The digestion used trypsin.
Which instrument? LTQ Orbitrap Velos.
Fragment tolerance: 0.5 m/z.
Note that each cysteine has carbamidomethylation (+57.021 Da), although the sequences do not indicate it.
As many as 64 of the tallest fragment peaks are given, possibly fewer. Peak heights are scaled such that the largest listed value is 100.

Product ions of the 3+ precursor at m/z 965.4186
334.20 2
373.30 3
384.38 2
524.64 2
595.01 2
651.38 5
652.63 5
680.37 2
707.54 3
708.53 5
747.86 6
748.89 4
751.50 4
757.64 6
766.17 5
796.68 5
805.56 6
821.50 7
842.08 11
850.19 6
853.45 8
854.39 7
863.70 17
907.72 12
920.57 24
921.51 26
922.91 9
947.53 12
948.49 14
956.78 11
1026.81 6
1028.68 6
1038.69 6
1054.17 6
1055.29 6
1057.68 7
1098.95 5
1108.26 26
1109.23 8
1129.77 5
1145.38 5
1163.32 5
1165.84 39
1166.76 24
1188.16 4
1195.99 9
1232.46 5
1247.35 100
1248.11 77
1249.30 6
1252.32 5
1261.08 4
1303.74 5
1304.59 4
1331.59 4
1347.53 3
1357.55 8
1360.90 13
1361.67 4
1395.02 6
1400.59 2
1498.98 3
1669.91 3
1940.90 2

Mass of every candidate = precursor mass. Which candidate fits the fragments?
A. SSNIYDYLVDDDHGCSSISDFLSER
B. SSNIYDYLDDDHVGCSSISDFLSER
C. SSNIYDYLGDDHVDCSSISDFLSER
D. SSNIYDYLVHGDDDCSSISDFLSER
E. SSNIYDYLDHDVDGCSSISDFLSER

Selected: A, SSNIYDYLVDDDHGCSSISDFLSER. For the b and y ions, the match counts are 20 for A, 16 for B, 16 for C, 18 for D and 15 for E.

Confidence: 0.99
Peak identities:
  1247.35 y21^2
  1165.84 y20^2
  1108.26 y19^2
  921.51 b16^2
  920.57 y16^2
  863.70 y22-18^3
  948.49 y8-18
  1360.90 y23^2 or b24^2
  907.72 y23^3
  956.78 b17-17^2 or b8
  1195.99 b21^2
  853.45 y7
  1357.55 y12
  1026.81 y18^2
  747.86 y13^2
  805.56 y14^2
  651.38 y5
  1303.74 y22^2
  373.30 y3-18
  1400.59 b12
  680.37 b6